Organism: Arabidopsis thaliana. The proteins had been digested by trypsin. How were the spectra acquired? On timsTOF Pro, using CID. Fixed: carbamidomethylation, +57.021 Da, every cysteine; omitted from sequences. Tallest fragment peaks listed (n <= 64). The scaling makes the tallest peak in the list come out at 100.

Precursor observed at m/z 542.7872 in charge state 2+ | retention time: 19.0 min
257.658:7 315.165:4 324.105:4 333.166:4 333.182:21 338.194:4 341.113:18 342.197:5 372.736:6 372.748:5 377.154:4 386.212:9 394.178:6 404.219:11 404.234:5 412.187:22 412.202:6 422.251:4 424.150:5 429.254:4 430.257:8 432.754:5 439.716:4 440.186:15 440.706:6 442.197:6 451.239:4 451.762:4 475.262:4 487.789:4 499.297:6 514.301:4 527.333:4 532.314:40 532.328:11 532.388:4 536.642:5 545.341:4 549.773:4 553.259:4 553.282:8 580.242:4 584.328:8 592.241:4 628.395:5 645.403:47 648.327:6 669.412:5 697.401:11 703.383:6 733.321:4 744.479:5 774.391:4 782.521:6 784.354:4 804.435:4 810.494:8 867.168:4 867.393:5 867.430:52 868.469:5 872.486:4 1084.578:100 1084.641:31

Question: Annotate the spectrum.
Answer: 257.658: y5-H2O++ | 315.165: y3-H2O | 333.182: y3 | 341.113: b3 | 372.736: y7++ | 386.212: y4-H2O | 404.219: y4 | 412.187: a4 | 430.257: y8++ | 440.186: b4 | 514.301: y5-H2O | 532.314: y5 | 553.259: b5 | 645.403: y6 | 744.479: y7 | 867.430: b8 | 1084.578: precursor

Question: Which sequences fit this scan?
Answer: (-17.03)-QNDVLKADAK [firm]

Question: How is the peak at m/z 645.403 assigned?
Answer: m/z 645.403 is identified as y6, representing the last 6 residues (LKADAK), charge 1+.

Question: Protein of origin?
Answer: Large ribosomal subunit protein eL21x/eL21w (RPL21E, Q9FDZ9), residues 111 to 120; number of other genes with the same peptide: 3.

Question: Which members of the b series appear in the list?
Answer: b3, b4, b5 and b8.